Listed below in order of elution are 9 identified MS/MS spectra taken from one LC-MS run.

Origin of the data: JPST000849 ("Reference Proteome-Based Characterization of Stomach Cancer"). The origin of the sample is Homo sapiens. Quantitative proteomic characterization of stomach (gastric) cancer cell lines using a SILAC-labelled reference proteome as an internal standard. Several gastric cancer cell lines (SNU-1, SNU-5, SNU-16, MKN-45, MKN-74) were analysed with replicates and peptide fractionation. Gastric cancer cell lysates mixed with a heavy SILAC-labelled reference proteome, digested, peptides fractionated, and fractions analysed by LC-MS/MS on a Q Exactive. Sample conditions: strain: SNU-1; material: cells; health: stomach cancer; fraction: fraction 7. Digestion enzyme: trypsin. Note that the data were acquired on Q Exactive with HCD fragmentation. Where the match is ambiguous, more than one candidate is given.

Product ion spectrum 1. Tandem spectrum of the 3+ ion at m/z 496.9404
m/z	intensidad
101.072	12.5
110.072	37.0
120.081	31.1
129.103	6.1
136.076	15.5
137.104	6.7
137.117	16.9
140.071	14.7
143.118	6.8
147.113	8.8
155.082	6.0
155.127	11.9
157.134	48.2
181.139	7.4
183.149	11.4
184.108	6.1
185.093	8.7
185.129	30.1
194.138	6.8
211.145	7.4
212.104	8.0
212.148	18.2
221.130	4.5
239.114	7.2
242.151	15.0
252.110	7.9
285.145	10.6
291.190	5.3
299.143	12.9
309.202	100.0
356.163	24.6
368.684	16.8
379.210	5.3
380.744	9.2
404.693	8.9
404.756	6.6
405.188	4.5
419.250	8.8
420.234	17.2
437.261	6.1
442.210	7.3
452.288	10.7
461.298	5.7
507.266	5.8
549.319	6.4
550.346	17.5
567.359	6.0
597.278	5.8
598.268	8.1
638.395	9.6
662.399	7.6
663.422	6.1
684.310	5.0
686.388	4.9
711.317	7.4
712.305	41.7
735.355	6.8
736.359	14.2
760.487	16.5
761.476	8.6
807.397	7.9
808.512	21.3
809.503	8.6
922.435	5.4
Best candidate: QTFTHNPLLQPGK[+8.0142] (prob. 99%)
Theoretical neutral mass: 1487.7976 Da; Mass error: +1.2 ppm; Bonds covered: 7 of 12; Protein's organism: Homo sapiens; Order taken from the database: Q1-N6
Peak assignments:
| m/z | ion |
|---|---|
| 155.127 | y1 +K[+8.0142] |
| 212.148 | y2 +G |
| 309.202 | y3 +P |
| 437.261 | y4 +Q |
| 550.346 | y5 +L |
| 663.422 | y6 +L |
| 760.487 | y7 +P |
| 380.744 | y7++ |
| 137.117 | y1-H2O |
| 194.138 | y2-H2O |
| 291.190 | y3-H2O |
| 419.250 | y4-H2O |
| 420.234 | y4-NH3 |
| 212.104 | b2-H2O |
| 597.278 | b5-H2O |
| 598.268 | b5-NH3 |
| 299.143 | b5-H2O++ |
| 711.317 | b6-H2O |
| 712.305 | b6-NH3 |
| 356.163 | b6-H2O++ |
| 404.693 | b7-H2O++ |
| 922.435 | b8-NH3 |
| 101.072 | a1 |
| 155.082 | int. PG |
| 183.149 | int. PL-CO |
| 211.145 | int. PL |
| 239.114 | int. TH |
| 242.151 | int. LQ |
| 252.110 | int. HN |
| 452.288 | int. PLLQ |
| 110.072 | Imm-H |
| 120.081 | Imm-F |

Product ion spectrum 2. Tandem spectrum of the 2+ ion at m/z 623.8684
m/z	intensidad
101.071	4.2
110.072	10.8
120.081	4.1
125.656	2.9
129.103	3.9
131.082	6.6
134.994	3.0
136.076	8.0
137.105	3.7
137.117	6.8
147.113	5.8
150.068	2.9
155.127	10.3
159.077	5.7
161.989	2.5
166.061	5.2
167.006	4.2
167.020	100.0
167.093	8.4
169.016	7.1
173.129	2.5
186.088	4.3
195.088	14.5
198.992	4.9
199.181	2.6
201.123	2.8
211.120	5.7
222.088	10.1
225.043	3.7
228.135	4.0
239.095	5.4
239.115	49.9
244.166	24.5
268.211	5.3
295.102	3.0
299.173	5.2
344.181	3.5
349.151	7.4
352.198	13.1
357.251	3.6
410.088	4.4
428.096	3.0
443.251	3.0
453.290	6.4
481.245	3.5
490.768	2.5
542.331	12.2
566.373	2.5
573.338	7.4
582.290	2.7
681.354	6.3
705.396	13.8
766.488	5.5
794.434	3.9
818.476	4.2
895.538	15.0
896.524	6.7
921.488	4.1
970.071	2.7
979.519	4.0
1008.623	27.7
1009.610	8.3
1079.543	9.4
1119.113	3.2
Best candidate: THIETVINALK[+8.0142] (prob. 99%)
Theoretical neutral mass: 1245.7172 Da; Mass error: +4.0 ppm; Bonds covered: 9 of 10; Protein's organism: Homo sapiens; Order taken from the database: N8-A9
Peak assignments:
| m/z | ion |
|---|---|
| 155.127 | y1 +K[+8.0142] |
| 268.211 | y2 +L |
| 453.290 | y4 +NA |
| 566.373 | y5 +I |
| 766.488 | y7 +TV |
| 895.538 | y8 +E |
| 1008.623 | y9 +I |
| 573.338 | y10++ +H |
| 239.115 | b2 +TH |
| 352.198 | b3 +I |
| 481.245 | b4 +E |
| 582.290 | b5 +T |
| 681.354 | b6 +V |
| 794.434 | b7 +I |
| 979.519 | b9 +NA |
| 137.117 | y1-H2O |
| 211.120 | a2 |
| 299.173 | int. INA |
| 344.181 | int. IET |
| 443.251 | int. IETV |
| 110.072 | Imm-H |

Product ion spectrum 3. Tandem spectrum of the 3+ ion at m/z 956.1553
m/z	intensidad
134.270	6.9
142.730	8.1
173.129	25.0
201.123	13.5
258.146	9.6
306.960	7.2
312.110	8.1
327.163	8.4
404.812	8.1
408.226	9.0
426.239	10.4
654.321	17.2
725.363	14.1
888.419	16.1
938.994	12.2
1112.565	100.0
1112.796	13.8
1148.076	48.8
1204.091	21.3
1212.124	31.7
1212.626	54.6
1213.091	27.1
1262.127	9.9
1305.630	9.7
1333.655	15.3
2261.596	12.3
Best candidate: SLGSVQAPSYGAR[+6.0201]PVSSAASVYAGAGGSGSR[+6.0201] (prob. 90%)
Theoretical neutral mass: 2865.4408 Da; Mass error: +1.1 ppm; Bonds covered: 9 of 30; Protein's organism: Homo sapiens; Order taken from the database: S1-L2, S4-V5, P8-Y10, G11-V21, G24-R31
Peak assignments:
| m/z | ion |
|---|---|
| 654.321 | y8 |
| 725.363 | y9 +A |
| 888.419 | y10 +Y |
| 938.994 | y21++ |
| 1112.565 | y24++ +PSY |
| 1148.076 | y25++ +A |
| 1212.124 | y26++ +Q |
| 1333.655 | y29++ +GSV |
| 201.123 | b2 +SL |
| 258.146 | b3 +G |
| 327.163 | b4-H2O |
| 426.239 | b5-H2O |
| 173.129 | a2 |
| 1212.626 | y26++ isotope |

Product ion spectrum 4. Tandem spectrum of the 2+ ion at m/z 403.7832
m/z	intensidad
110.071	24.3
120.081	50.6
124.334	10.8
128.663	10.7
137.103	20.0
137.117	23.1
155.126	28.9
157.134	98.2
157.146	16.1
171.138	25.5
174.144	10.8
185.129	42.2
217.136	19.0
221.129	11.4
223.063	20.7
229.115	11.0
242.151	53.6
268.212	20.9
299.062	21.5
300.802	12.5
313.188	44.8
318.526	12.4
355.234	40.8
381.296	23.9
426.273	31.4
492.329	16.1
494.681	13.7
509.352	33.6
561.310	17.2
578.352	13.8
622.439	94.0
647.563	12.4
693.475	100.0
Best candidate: LAIQLLK[+8.0142] (prob. 90%)
Theoretical neutral mass: 805.5517 Da; Mass error: +0.2 ppm; Bonds covered: 6 of 6; Order taken from the database: none
Peak assignments:
| m/z | ion |
|---|---|
| 155.126 | y1 +K[+8.0142] |
| 268.212 | y2 +L |
| 381.296 | y3 +L |
| 509.352 | y4 +Q |
| 622.439 | y5 +I |
| 693.475 | y6 +A |
| 185.129 | b2 +LA |
| 426.273 | b4 +IQ |
| 137.117 | y1-H2O |
| 492.329 | y4-NH3 |
| 157.134 | a2 |
| 242.151 | int. IQ |
| 313.188 | int. AIQ |
| 355.234 | int. IQL |

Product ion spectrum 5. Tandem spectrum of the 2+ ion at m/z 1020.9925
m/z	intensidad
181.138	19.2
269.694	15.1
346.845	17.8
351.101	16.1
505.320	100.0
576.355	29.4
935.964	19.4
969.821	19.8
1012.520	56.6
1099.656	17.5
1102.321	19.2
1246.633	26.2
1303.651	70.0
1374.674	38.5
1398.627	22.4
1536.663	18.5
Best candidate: GNFGGSFAGSFGGAGGHAPGVAR[+6.0201] (prob. 90%)
Theoretical neutral mass: 2039.9657 Da; Mass error: +2.3 ppm; Bonds covered: 7 of 22; Protein's organism: Homo sapiens; Order taken from the database: G1-F7, S10-F11, G12-H17, P19-A22
Peak assignments:
| m/z | ion |
|---|---|
| 181.138 | y1 +R[+6.0201] |
| 505.320 | y5 |
| 576.355 | y6 +A |
| 1012.520 | y12 |
| 1246.633 | y14 +SF |
| 1303.651 | y15 +G |
| 1374.674 | y16 +A |
| 1536.663 | b18 |

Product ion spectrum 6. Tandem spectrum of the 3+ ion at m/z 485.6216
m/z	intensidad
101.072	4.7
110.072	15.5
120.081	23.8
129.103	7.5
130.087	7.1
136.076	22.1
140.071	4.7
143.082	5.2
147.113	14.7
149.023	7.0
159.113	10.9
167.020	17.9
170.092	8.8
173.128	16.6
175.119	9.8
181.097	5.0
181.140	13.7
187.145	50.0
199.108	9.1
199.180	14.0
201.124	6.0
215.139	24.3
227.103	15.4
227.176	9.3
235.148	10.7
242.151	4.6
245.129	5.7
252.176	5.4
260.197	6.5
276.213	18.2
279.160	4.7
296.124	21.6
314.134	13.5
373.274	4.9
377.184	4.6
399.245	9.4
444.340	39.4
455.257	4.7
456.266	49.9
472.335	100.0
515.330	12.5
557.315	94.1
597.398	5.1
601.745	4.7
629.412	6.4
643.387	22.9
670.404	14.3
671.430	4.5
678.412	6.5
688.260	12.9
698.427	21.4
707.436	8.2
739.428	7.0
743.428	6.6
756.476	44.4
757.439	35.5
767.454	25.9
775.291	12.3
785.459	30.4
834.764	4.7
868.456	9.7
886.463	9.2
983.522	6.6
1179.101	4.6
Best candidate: R[+6.0201]LPVPESITGFAR[+6.0201] (prob. 99%)
Theoretical neutral mass: 1453.8444 Da; Mass error: -1.0 ppm; Bonds covered: 10 of 12; Protein's organism: Homo sapiens; Order taken from the database: R1-L2, P3-V4
Peak assignments:
| m/z | ion |
|---|---|
| 181.140 | y1 +R[+6.0201] |
| 252.176 | y2 +A |
| 399.245 | y3 +F |
| 456.266 | y4 +G |
| 557.315 | y5 +T |
| 279.160 | y5++ |
| 670.404 | y6 +I |
| 757.439 | y7 +S |
| 886.463 | y8 +E |
| 983.522 | y9 +P |
| 276.213 | b2 +R[+6.0201]L |
| 472.335 | b4 +PV |
| 698.427 | b6 +PE |
| 785.459 | b7 +S |
| 235.148 | y2-NH3 |
| 739.428 | y7-H2O |
| 868.456 | y8-H2O |
| 767.454 | b7-H2O |
| 444.340 | a4 |
| 173.128 | int. SI-CO |
| 187.145 | int. IT-CO |
| 199.108 | int. PE-CO |
| 201.124 | int. SI |
| 215.139 | int. IT |
| 227.103 | int. PE |
| 296.124 | int. PES-H2O |
| 314.134 | int. PES |
| 377.184 | int. TGFA |
| 120.081 | Imm-F |

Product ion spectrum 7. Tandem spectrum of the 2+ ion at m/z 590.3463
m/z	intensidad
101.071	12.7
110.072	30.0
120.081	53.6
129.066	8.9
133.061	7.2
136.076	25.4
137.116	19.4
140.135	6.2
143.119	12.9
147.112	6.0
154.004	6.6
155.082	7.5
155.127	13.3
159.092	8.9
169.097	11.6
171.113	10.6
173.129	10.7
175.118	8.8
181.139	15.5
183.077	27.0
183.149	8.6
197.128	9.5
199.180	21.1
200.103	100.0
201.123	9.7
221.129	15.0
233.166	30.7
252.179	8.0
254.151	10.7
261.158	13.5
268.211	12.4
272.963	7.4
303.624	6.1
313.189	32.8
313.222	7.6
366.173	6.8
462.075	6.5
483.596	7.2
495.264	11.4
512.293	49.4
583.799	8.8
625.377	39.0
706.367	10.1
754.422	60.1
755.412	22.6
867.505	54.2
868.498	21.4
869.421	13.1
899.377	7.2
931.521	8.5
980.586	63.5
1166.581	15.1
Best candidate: AQLLELPYAR[+6.0201] (prob. 99%)
Theoretical neutral mass: 1178.6755 Da; Mass error: +2.2 ppm; Bonds covered: 7 of 9; Protein's organism: Homo sapiens; Order taken from the database: A1-Q2, P7-Y8
Peak assignments:
| m/z | ion |
|---|---|
| 181.139 | y1 +R[+6.0201] |
| 252.179 | y2 +A |
| 512.293 | y4 +PY |
| 625.377 | y5 +L |
| 754.422 | y6 +E |
| 867.505 | y7 +L |
| 980.586 | y8 +L |
| 200.103 | b2 +AQ |
| 313.189 | b3 +L |
| 495.264 | y4-NH3 |
| 183.077 | b2-NH3 |
| 101.071 | Imm-Q |
| 136.076 | Imm-Y |

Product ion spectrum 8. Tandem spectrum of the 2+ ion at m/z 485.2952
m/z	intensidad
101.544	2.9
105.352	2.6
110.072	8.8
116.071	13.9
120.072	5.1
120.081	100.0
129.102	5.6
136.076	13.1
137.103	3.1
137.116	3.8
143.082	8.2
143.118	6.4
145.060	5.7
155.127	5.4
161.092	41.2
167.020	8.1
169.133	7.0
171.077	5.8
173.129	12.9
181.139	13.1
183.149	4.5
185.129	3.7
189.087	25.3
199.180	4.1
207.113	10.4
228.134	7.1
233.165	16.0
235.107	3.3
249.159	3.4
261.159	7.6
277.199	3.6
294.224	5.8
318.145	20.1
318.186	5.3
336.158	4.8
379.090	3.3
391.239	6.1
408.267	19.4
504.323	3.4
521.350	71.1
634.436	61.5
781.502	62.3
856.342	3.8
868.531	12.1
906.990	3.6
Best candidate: TSFLLNLR[+6.0201] (prob. 99%)
Theoretical neutral mass: 968.5750 Da; Mass error: +0.8 ppm; Bonds covered: 7 of 7; Protein's organism: Homo sapiens; Order taken from the database: none
Peak assignments:
| m/z | ion |
|---|---|
| 181.139 | y1 +R[+6.0201] |
| 294.224 | y2 +L |
| 408.267 | y3 +N |
| 521.350 | y4 +L |
| 634.436 | y5 +L |
| 781.502 | y6 +F |
| 868.531 | y7 +S |
| 189.087 | b2 +TS |
| 336.158 | b3 +F |
| 277.199 | y2-NH3 |
| 391.239 | y3-NH3 |
| 504.323 | y4-NH3 |
| 171.077 | b2-H2O |
| 318.145 | b3-H2O |
| 161.092 | a2 |
| 207.113 | int. SF-CO |
| 228.134 | int. LN |
| 233.165 | int. FL-CO |
| 235.107 | int. SF |
| 261.159 | int. FL |
| 120.081 | Imm-F |

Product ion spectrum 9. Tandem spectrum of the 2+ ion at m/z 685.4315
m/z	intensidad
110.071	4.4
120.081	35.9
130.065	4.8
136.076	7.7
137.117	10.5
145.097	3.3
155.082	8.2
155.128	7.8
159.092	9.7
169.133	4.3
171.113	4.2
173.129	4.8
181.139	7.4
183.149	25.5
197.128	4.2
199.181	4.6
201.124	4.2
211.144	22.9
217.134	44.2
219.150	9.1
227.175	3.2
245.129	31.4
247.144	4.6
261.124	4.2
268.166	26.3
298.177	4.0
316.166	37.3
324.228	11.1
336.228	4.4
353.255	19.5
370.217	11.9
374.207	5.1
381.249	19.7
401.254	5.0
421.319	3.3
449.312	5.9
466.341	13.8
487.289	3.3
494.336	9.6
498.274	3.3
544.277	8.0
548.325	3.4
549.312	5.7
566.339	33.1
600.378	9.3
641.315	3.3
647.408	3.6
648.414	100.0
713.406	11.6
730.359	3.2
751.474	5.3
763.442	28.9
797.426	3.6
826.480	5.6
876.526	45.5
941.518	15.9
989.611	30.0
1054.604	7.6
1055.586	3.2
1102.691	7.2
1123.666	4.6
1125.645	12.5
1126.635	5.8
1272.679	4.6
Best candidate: LGPLLLDPSLAVR[+6.0201] (prob. 99%)
Theoretical neutral mass: 1368.8436 Da; Mass error: +3.5 ppm; Bonds covered: 7 of 12; Protein's organism: Homo sapiens; Order taken from the database: L1-G2, P8-V12
Peak assignments:
| m/z | ion |
|---|---|
| 181.139 | y1 +R[+6.0201] |
| 648.414 | y6 |
| 763.442 | y7 +D |
| 876.526 | y8 +L |
| 989.611 | y9 +L |
| 1102.691 | y10 +L |
| 600.378 | y11++ +P |
| 171.113 | b2 +LG |
| 268.166 | b3 +P |
| 381.249 | b4 +L |
| 494.336 | b5 +L |
| 353.255 | a4 |
| 466.341 | a5 |
| 298.177 | int. PSL |
| 324.228 | int. PLL |